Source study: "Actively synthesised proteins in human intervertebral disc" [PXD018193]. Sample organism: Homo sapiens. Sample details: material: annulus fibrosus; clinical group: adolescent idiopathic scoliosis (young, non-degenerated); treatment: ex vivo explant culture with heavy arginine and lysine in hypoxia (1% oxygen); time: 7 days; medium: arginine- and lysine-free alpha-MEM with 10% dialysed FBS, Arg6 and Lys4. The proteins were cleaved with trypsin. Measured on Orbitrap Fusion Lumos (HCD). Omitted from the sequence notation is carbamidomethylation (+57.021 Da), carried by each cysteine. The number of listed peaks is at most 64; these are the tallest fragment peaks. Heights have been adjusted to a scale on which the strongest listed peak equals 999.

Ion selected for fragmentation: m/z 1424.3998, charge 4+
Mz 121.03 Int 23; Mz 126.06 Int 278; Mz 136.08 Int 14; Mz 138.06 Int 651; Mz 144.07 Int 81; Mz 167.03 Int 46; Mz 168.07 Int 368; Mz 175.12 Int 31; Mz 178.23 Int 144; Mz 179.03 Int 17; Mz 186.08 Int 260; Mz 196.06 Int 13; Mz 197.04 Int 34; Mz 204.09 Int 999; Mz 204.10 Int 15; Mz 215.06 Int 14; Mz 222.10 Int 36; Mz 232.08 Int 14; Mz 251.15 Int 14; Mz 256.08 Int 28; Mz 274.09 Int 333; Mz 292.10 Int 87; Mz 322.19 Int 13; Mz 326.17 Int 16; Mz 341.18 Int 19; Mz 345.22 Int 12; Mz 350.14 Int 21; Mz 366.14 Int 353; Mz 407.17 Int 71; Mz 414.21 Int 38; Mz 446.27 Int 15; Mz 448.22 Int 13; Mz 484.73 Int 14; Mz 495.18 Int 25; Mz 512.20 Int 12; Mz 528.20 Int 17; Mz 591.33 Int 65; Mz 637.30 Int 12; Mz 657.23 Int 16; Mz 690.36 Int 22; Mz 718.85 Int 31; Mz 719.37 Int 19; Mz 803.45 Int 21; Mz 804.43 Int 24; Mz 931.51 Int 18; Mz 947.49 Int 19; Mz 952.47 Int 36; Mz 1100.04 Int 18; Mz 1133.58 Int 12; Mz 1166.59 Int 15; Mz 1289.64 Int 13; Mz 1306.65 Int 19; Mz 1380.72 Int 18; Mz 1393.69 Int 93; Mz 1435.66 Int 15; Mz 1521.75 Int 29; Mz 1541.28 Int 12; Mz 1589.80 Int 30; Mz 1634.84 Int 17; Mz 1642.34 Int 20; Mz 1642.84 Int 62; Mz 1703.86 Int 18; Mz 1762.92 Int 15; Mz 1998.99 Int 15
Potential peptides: no peptide assigned
Precursor neutral mass: 5693.570 Da